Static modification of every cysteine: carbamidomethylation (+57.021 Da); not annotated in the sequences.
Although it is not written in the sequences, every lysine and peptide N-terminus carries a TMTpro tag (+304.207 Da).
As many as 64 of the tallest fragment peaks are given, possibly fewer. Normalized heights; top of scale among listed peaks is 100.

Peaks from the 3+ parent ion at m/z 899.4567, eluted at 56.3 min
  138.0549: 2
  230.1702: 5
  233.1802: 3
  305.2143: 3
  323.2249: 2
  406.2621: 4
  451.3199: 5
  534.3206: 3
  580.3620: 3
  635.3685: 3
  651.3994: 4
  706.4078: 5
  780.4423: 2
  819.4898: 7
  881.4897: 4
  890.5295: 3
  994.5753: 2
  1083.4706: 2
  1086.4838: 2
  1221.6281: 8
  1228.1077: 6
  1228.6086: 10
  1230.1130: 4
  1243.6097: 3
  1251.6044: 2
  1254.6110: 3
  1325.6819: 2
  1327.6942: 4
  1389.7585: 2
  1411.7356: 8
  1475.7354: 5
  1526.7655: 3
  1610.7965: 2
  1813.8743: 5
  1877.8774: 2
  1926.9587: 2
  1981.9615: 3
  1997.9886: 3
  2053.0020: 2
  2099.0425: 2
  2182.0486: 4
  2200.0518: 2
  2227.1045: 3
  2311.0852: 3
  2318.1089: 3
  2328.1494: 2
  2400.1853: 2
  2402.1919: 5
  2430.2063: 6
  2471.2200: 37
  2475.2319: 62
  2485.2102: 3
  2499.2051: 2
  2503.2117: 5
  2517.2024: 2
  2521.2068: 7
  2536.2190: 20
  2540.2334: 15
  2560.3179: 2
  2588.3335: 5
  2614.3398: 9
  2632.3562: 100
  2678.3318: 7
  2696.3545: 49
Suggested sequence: TQTAIASEDM(+15.99)PNTLTEAEK + a sodium ion in place of a proton (+21.982 Da) (site open) - 40%
Measured neutral mass: 2695.348 Da
Peak assignments: parent 2696.3545; b5 819.4898; y1 451.3199; y14-CH4SO 1813.8743; b4 706.4078; b1 406.2621; y5 881.4897; b18-CH4SO 2182.0486; y3 651.3994; b6 890.5295; whole tag 305.2143; b16-CH4SO 1981.9615; y18-CH4SO 2227.1045; b3 635.3685; y2 580.3620; y11-CH4SO 1526.7655; b9 1243.6097; b2 534.3206; y16-CH4SO 1997.9886; y17-CH4SO 2099.0425; y15-CH4SO 1926.9587; y4 780.4423; y6 994.5753; y10-CH4SO 1389.7585; y14 1877.8774; b17-CH4SO 2053.0020

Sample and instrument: The sample is from Rattus norvegicus. Conditions of this sample: material: hippocampus; time: aged (70 weeks old at start); tmt mix: ethanol gavage and water gavage rats; fraction: 13. Proteolysis was carried out with trypsin. The peptides were measured on Q Exactive HF.